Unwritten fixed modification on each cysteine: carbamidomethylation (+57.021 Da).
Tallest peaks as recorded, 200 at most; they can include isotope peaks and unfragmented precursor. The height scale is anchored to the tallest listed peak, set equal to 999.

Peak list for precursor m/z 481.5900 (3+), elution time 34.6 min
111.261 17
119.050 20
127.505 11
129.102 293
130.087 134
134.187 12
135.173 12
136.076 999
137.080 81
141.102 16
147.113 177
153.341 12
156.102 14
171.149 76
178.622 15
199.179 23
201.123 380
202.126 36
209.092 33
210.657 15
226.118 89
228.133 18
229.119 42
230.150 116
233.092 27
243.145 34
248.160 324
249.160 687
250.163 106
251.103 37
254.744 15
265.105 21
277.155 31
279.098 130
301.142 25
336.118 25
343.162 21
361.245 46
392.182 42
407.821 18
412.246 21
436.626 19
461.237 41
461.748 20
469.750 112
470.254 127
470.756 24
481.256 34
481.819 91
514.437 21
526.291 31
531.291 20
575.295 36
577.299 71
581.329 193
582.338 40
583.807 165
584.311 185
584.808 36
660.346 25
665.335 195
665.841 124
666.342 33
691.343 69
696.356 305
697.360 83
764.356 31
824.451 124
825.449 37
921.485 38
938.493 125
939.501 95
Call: LYDINKDGYITK
ID confidence: 0.99
Chemical formula: C66H103N15O21
Matched intensity: 86%
Backbone bonds with an ion: 10 of 11
Observed mass: 1441.748 Da
Stretches of unproven order: G8-Y9
Peak identities: [(129.102, "y1-H2O+"), (130.087, "y1-NH3+"), (136.076, "imm. Y"), (137.080, "imm. Y 13C"), (147.113, "y1+"), (201.123, "int(DI-CO)"), (202.126, "int(DI-CO) 13C"), (228.133, "int(IN)"), (229.119, "int(DI)"), (230.150, "y2-H2O+"), (243.145, "int(NK)"), (248.160, "y2+"), (249.160, "a2+"), (250.163, "a2+ 13C"), (251.103, "int(YD-CO)"), (277.155, "b2+"), (279.098, "int(YD)"), (336.118, "int(DGY)"), (343.162, "int(DIN)"), (361.245, "y3+"), (392.182, "b3+"), (461.237, "y8-NH3++"), (469.750, "y8++"), (470.254, "y8++ 13C"), (470.756, "y8++ 13C2"), (526.291, "y9++"), (575.295, "y10-NH3++"), (581.329, "y5+"), (582.338, "y5+ 13C"), (583.807, "y10++"), (584.311, "y10++ 13C"), (584.808, "y10++ 13C2"), (665.335, "y11++"), (665.841, "y11++ 13C"), (666.342, "y11++ 13C2"), (696.356, "y6+"), (697.360, "y6+ 13C"), (824.451, "y7+"), (825.449, "y7+ 13C"), (938.493, "y8+"), (939.501, "y8+ 13C")]

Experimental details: Taxon: Homo sapiens. Fragmentation mode: HCD.